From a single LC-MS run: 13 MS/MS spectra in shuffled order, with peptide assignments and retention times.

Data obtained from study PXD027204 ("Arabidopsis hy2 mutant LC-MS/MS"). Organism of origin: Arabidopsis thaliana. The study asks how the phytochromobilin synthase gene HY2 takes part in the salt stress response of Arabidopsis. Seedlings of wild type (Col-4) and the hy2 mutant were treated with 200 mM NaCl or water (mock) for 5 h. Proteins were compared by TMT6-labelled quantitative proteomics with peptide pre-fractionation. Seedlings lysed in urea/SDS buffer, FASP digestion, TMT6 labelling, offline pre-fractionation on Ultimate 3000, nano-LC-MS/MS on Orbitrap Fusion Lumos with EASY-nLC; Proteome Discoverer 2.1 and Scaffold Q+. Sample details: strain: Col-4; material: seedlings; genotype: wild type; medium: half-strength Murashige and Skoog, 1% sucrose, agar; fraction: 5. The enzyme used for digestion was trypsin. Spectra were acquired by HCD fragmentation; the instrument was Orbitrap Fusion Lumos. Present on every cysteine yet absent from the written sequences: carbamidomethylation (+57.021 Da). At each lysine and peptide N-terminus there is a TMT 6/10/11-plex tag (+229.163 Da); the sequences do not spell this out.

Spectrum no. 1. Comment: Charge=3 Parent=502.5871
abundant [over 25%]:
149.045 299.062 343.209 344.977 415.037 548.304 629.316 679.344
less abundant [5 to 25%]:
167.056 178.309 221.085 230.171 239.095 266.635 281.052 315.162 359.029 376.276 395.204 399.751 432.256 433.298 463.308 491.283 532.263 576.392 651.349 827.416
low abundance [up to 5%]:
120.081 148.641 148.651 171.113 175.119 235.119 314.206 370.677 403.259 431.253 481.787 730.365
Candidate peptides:
  NFGMPTPHGYR | probable, 90%
Matched peaks:
175.12 y1 +R
395.20 y3 +GY
532.26 y4 +H
266.64 y4²⁺
629.32 y5 +P
315.16 y5²⁺
730.37 y6 +T
827.42 y7 +P
491.28 b2 +NF
548.30 b3 +G
679.34 b4 +M
651.35 a4
120.08 F immonium
230.17 intact tag
Retention time: 49.2 min

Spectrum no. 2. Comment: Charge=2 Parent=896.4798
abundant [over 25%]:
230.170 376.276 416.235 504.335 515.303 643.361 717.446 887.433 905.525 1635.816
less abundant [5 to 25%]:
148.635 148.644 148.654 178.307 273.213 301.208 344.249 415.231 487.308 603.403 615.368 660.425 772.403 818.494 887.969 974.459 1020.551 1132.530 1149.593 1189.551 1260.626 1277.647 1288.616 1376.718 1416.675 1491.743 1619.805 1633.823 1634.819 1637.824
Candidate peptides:
  ADVQEDSTGGVQK | secure, 99%
Matched peaks:
376.28 y1 +K
504.34 y2 +Q
603.40 y3 +V
660.43 y4 +G
717.45 y5 +G
818.49 y6 +T
905.53 y7 +S
1020.55 y8 +D
1149.59 y9 +E
1277.65 y10 +Q
1376.72 y11 +V
1491.74 y12 +D
301.21 b1 +A
416.24 b2 +D
515.30 b3 +V
643.36 b4 +Q
772.40 b5 +E
887.43 b6 +D
974.46 b7 +S
1132.53 b9 +TG
1189.55 b10 +G
1288.62 b11 +V
1416.68 b12 +Q
1260.63 y10-NH3
273.21 a1
487.31 a3
615.37 a4
887.97 p-NH3²⁺
230.17 intact tag
Retention time: 31.7 min

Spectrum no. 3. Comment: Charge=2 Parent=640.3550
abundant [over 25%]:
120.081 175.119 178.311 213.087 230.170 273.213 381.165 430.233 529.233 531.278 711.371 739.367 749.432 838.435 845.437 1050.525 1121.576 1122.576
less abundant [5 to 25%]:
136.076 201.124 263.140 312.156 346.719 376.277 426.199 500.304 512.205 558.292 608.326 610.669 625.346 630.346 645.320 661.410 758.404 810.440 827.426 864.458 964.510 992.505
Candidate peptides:
  WDVQSFIR | secure, 99%
Matched peaks:
175.12 y1 +R
749.43 y6
864.46 y7 +D
531.28 b2 +WD
630.35 b3 +V
758.40 b4 +Q
845.44 b5 +S
992.51 b6 +F
827.43 b5-H2O
964.51 a6
120.08 F immonium
230.17 intact tag
Retention time: 90.3 min

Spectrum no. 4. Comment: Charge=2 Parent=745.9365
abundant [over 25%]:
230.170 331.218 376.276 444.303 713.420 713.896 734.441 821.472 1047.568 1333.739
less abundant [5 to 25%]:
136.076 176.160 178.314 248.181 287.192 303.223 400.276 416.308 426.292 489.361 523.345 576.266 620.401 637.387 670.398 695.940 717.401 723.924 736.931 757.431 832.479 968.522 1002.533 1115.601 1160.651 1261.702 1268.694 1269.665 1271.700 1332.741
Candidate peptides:
  TLPESPNFK | secure, 99%
Matched peaks:
376.28 y1 +K
523.35 y2 +F
637.39 y3 +N
734.44 y4 +P
821.47 y5 +S
1047.57 y7 +PE
1160.65 y8 +L
331.22 b1 +T
444.30 b2 +L
670.40 b4 +PE
757.43 b5 +S
968.52 b7 +PN
1115.60 b8 +F
426.29 b2-H2O
303.22 a1
416.31 a2
736.93 p-H2O²⁺
230.17 intact tag
Retention time: 59.6 min

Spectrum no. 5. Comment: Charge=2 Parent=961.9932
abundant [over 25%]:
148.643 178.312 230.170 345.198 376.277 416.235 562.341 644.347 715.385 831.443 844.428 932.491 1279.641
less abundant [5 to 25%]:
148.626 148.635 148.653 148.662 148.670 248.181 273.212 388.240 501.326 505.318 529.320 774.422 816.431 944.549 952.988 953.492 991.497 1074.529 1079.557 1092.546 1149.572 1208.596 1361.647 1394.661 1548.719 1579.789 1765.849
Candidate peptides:
  DAIDAEFTGPDGEK | secure, 99%
Matched peaks:
376.28 y1 +K
505.32 y2 +E
562.34 y3 +G
774.42 y5 +PD
831.44 y6 +G
932.49 y7 +T
1079.56 y8 +F
1208.60 y9 +E
1279.64 y10 +A
1394.66 y11 +D
345.20 b1 +D
416.24 b2 +A
529.32 b3 +I
644.35 b4 +D
715.39 b5 +A
844.43 b6 +E
991.50 b7 +F
1092.55 b8 +T
1149.57 b9 +G
1361.65 b11 +PD
1074.53 b8-H2O
388.24 a2
501.33 a3
816.43 a6
952.99 p-H2O²⁺
230.17 intact tag
953.49 p-H2O²⁺ 13C
Retention time: 65.2 min

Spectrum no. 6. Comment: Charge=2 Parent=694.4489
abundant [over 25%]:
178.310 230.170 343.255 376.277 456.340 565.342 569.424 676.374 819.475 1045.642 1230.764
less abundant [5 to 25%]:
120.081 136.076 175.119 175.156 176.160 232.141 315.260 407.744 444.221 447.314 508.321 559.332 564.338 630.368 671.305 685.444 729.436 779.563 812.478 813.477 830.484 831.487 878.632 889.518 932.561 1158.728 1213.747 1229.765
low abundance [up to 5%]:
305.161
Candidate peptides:
  LLLPLVSTFR | secure, 99%
Matched peaks:
175.12 y1 +R
819.48 y7
932.56 y8 +L
1045.64 y9 +L
343.26 b1 +L
456.34 b2 +L
569.42 b3 +L
779.56 b5 +PL
878.63 b6 +V
305.16 y2-NH3
315.26 a1
685.44 p-H2O²⁺
120.08 F immonium
230.17 intact tag
Retention time: 105.1 min

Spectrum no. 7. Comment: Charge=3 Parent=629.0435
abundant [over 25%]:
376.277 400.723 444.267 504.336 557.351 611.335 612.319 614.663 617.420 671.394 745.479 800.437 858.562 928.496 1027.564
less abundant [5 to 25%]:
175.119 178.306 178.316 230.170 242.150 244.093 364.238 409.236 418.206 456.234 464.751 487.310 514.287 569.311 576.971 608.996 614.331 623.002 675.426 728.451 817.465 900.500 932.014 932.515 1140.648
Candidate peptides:
  DVLNEQVLQLQK | secure, 99%
Matched peaks:
376.28 y1 +K
504.34 y2 +Q
617.42 y3 +L
745.48 y4 +Q
858.56 y5 +L
444.27 b2 +DV
557.35 b3 +L
671.39 b4 +N
800.44 b5 +E
928.50 b6 +Q
1027.56 b7 +V
1140.65 b8 +L
487.31 y2-NH3
728.45 y4-NH3
900.50 a6
242.15 LQ internal
244.09 NE internal
230.17 intact tag
Retention time: 83.5 min

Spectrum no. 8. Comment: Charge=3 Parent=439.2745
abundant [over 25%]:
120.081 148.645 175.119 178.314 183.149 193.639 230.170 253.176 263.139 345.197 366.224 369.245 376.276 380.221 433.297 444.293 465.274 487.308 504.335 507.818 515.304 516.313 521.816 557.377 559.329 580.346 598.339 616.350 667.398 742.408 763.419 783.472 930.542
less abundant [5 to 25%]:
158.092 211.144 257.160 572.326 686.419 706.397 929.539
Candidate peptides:
  RFPELGLVR | secure, 99%
Matched peaks:
175.12 y1 +R
444.29 y4 +GLV
557.38 y5 +L
686.42 y6 +E
783.47 y7 +P
930.54 y8 +F
193.64 b1²⁺ +R
380.22 b4²⁺ +FPE
929.54 b6 +LG
465.27 b6²⁺
521.82 b7²⁺ +L
158.09 y1-NH3
257.16 y2-NH3
516.31 b2-NH3
742.41 b4-NH3
120.08 F immonium
230.17 intact tag
Retention time: 66.9 min

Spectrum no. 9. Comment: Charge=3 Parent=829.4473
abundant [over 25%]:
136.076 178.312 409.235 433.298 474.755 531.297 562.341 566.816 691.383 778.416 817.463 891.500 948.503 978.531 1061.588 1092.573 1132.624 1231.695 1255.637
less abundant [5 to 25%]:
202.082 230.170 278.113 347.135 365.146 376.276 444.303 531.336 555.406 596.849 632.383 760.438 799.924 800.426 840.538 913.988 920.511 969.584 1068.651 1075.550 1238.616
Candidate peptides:
  TISTQGMLAVYNSLSEEGK | secure, 99%
Matched peaks:
376.28 y1 +K
433.30 y2 +G
562.34 y3 +E
691.38 y4 +E
778.42 y5 +S
891.50 y6 +L
978.53 y7 +S
1092.57 y8 +N
1255.64 y9 +Y
444.30 b2 +TI
531.34 b3 +S
632.38 b4 +T
760.44 b5 +Q
817.46 b6 +G
948.50 b7 +M
1061.59 b8 +L
1132.62 b9 +A
1231.70 b10 +V
1075.55 y8-NH3
1238.62 y9-NH3
920.51 a7
202.08 NS internal
278.11 YN internal
347.14 YNS-H2O internal
365.15 YNS internal
136.08 Y immonium
230.17 intact tag
Another precursor seems to contribute: LVLLGDEVYQQNIYQDERPFISSK [z=4] - b3 555.41, b6 840.54, b7 969.58, b8 1068.65
Retention time: 101.3 min

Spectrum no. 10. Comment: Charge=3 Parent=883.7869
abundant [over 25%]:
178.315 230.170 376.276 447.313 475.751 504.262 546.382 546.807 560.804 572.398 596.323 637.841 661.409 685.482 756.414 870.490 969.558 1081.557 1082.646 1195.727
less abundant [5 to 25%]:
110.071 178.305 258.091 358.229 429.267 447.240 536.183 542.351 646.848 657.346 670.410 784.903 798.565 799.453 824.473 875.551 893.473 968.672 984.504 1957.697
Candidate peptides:
  YTYVHGGIATFEPCYDVAK | secure, 99%
Matched peaks:
376.28 y1 +K
447.31 y2 +A
546.38 y3 +V
661.41 y4 +D
824.47 y5 +Y
984.50 y6 +C
1081.56 y7 +P
657.35 b3 +YTY
756.41 b4 +V
893.47 b5 +H
447.24 b5²⁺
475.75 b6²⁺ +G
504.26 b7²⁺ +G
560.80 b8²⁺ +I
596.32 b9²⁺ +A
646.85 b10²⁺ +T
784.90 b12²⁺ +FE
637.84 b10-H2O²⁺
258.09 PC internal
536.18 PCYD internal
110.07 H immonium
230.17 intact tag
Another precursor seems to contribute: QALQEAVILPVK [z=2] - b2 429.27, b3 542.35, y3 572.40, b4 670.41, y4 685.48, y5 798.57, b5 799.45, b6 870.49, y7 968.67, b7 969.56, b8 1082.65, b9 1195.73
Retention time: 83.4 min

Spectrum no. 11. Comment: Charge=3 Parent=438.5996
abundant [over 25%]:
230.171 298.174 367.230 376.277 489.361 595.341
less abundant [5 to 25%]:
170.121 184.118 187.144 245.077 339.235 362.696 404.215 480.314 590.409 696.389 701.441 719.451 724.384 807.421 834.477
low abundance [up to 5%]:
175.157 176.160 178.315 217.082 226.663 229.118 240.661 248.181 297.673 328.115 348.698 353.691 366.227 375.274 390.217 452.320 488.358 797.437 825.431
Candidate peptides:
  HIDETLK | secure, 99%
Matched peaks:
376.28 y1 +K
489.36 y2 +L
590.41 y3 +T
719.45 y4 +E
834.48 y5 +D
367.23 b1 +H
184.12 b1²⁺
480.31 b2 +I
240.66 b2²⁺
595.34 b3 +D
298.17 b3²⁺
724.38 b4 +E
362.70 b4²⁺
825.43 b5 +T
701.44 y4-H2O
353.69 b4-H2O²⁺
807.42 b5-H2O
404.22 b5-H2O²⁺
339.24 a1
452.32 a2
696.39 a4
797.44 a5
217.08 DE-CO internal
229.12 ID internal
245.08 DE internal
230.17 intact tag
Retention time: 33.6 min

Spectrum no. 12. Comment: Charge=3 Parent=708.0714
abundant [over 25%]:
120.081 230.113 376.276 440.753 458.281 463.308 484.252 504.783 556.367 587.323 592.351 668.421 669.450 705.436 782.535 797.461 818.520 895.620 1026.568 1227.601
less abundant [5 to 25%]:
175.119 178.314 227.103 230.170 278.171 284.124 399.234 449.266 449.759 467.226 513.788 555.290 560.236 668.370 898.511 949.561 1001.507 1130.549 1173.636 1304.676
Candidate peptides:
  DIPLETQFMLLESK | secure, 99%
Matched peaks:
376.28 y1 +K
463.31 y2 +S
592.35 y3 +E
705.44 y4 +L
818.52 y5 +L
949.56 y6 +M
458.28 b2 +DI
668.42 b4 +PL
797.46 b5 +E
898.51 b6 +T
1026.57 b7 +Q
1173.64 b8 +F
1304.68 b9 +M
230.11 TQ internal
120.08 F immonium
230.17 intact tag
Retention time: 103.4 min

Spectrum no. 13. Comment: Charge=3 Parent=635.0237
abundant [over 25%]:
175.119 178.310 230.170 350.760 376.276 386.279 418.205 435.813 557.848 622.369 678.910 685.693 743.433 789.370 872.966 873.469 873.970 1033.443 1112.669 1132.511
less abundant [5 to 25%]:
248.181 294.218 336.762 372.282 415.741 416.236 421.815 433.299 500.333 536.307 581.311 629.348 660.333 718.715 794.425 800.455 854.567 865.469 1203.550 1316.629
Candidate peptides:
  KLAVEDEIENER | secure, 99%
Matched peaks:
175.12 y1 +R
418.21 y3 +NE
660.33 y5 +IE
789.37 y6 +E
1033.44 y8 +ED
1132.51 y9 +V
1203.55 y10 +A
1316.63 y11 +L
294.22 b1²⁺ +K
350.76 b2²⁺ +L
386.28 b3²⁺ +A
435.81 b4²⁺ +V
500.33 b5²⁺ +E
557.85 b6²⁺ +D
622.37 b7²⁺ +E
678.91 b8²⁺ +I
743.43 b9²⁺ +E
800.46 b10²⁺ +N
629.35 p-NH3³⁺
230.17 intact tag
Retention time: 60.5 min